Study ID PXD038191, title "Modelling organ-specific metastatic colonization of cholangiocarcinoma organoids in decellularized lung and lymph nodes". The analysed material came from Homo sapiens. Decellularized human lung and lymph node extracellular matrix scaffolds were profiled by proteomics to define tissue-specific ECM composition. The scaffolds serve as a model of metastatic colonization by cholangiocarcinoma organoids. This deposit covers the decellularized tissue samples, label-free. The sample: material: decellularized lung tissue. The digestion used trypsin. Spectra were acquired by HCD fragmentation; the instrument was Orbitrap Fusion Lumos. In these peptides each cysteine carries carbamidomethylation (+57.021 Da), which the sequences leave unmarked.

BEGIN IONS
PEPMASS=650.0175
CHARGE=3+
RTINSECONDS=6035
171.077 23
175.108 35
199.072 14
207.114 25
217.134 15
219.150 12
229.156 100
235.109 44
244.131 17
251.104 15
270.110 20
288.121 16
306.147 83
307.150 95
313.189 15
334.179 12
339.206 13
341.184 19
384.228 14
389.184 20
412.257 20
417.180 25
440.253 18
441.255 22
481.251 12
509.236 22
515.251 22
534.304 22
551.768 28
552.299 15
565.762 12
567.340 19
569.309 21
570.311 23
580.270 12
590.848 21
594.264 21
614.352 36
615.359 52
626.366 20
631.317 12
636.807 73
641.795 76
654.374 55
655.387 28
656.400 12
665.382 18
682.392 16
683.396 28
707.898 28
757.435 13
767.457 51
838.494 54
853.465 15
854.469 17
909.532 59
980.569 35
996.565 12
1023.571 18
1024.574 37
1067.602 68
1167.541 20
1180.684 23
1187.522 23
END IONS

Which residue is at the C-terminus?
The residue is arginine (R).

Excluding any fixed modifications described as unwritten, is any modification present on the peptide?
Nope.

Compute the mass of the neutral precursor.
1947.031 Da, where the mass equals 3 times (m/z − 1.00728).

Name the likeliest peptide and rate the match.
ESAFVYALSAAAISHAIAR (prob. 99%)

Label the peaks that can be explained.
y5 = 567.34; y6 = 654.37; y7 = 767.46; y7^2+ = 384.23; y8 = 838.49; y9 = 909.53; y10 = 980.57; y11 = 1067.60; y11^2+ = 534.30; y12 = 1180.68; y12^2+ = 590.85; y13^2+ = 626.37; y14^2+ = 707.90; y15^2+ = 757.44; b3 = 288.12; b2-H2O = 199.07; b3-H2O = 270.11; b4-H2O = 417.18; internal SAF = 306.15; internal VYA = 334.18

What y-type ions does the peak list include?
y5, y6, y7, y8, y9, y10, y11, y12, y13, y14 and y15.

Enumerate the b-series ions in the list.
b3.

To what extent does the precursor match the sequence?
The calculated m/z comes out at 650.0144, for an error of +4.7 ppm.